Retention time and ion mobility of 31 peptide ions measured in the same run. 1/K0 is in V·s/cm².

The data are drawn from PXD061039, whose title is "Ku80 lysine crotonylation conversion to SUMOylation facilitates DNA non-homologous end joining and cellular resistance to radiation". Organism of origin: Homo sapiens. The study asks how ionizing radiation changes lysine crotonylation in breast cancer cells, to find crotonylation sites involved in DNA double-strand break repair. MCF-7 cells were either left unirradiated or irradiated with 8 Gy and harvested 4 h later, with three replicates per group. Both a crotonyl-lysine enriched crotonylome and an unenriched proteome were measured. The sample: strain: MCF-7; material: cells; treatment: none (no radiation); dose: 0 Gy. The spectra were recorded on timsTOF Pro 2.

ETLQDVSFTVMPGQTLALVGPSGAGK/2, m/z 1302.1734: 77.2 min, 1/K0 1.341
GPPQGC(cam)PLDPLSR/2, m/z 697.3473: 30.5 min, 1/K0 0.978
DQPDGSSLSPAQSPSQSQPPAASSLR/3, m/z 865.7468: 29.1 min, 1/K0 0.935
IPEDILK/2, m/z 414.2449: 24.5 min, 1/K0 0.795
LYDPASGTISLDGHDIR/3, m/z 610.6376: 42.2 min, 1/K0 0.940
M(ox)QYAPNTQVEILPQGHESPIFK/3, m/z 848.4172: 48.2 min, 1/K0 0.978
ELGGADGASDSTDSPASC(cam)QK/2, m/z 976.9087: 8.8 min, 1/K0 1.137
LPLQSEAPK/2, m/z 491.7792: 13.2 min, 1/K0 0.871
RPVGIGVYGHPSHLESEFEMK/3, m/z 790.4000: 31.4 min, 1/K0 0.958
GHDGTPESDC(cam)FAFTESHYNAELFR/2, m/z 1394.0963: 47.6 min, 1/K0 1.338
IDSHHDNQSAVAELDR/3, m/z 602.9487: 8.8 min, 1/K0 0.847
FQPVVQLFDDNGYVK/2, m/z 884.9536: 61.1 min, 1/K0 1.106
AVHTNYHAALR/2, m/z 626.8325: 4.4 min, 1/K0 0.945
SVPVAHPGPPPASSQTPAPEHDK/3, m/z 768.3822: 10.4 min, 1/K0 0.916
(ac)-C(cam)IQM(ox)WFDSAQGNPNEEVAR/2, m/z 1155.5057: 88.8 min, 1/K0 1.277
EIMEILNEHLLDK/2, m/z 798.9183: 58.1 min, 1/K0 1.106
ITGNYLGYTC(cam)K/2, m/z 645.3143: 21.6 min, 1/K0 0.958
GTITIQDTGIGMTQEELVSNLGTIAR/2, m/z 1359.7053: 78.3 min, 1/K0 1.347
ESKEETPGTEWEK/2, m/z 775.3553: 8.4 min, 1/K0 1.007
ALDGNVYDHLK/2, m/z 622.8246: 20.1 min, 1/K0 0.978
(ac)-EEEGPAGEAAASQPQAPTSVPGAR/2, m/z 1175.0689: 28.0 min, 1/K0 1.238
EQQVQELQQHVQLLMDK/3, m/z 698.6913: 48.8 min, 1/K0 0.920
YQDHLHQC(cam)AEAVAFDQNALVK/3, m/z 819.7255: 34.1 min, 1/K0 1.063
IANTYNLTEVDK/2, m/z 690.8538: 25.6 min, 1/K0 0.976
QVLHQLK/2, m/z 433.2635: 0.3 min, 1/K0 0.823
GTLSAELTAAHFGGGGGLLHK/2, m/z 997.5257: 41.8 min, 1/K0 1.288
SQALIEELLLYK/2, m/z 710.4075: 75.4 min, 1/K0 1.013
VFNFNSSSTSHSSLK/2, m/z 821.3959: 17.4 min, 1/K0 1.111
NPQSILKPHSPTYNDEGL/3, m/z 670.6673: 29.8 min, 1/K0 0.872
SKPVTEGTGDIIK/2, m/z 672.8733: 10.5 min, 1/K0 0.990
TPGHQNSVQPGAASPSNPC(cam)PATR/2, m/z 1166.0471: 7.6 min, 1/K0 1.205